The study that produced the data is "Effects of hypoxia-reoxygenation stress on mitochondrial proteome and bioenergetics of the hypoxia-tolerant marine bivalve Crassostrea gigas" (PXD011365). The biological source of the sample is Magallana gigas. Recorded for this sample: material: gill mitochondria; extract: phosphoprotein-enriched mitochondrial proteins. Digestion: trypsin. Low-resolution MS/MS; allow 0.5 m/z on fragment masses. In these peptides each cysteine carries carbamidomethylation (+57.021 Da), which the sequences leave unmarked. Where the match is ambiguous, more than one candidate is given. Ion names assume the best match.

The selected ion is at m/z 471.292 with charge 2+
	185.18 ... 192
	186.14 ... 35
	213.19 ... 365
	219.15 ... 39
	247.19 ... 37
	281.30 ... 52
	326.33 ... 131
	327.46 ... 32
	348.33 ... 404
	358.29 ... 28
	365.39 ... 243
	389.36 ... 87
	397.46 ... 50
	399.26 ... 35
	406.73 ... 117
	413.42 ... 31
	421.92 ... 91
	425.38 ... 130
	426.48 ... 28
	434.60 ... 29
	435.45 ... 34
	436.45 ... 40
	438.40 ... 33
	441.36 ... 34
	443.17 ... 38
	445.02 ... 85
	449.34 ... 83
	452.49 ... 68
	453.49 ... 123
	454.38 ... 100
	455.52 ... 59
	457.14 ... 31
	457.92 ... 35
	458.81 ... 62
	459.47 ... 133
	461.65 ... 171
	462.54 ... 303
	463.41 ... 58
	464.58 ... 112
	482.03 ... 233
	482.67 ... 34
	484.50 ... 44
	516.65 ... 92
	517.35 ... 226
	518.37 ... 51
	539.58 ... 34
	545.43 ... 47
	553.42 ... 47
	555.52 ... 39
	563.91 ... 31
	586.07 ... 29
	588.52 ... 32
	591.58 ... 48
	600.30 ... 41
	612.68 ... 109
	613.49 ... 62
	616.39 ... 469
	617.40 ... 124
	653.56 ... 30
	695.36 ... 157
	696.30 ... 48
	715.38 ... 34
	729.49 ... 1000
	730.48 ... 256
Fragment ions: 389.36 y3 | 517.35 y4 | 616.39 y5 | 729.49 y6 | 365.39 y6(2+) | 421.92 y7(2+) | 213.19 b2 | 326.33 b3 | 425.38 b4 | 553.42 b5 | 185.18 a2 | 462.54 prec-18(2+) | 426.48 b4 iso1 | 518.37 y4 iso1 | 617.40 y5 iso1 | 730.48 y6 iso1
Possible identities:
1. VLIVQNQK (0.98)
Formula: C42H76N12O12
Bond coverage: 5 of 7
Protein: Caspase family p20 domain-containing protein (A0A8W8KUF6)
Neutral mass: 940.569 Da
Stretches of unproven order: N6-K8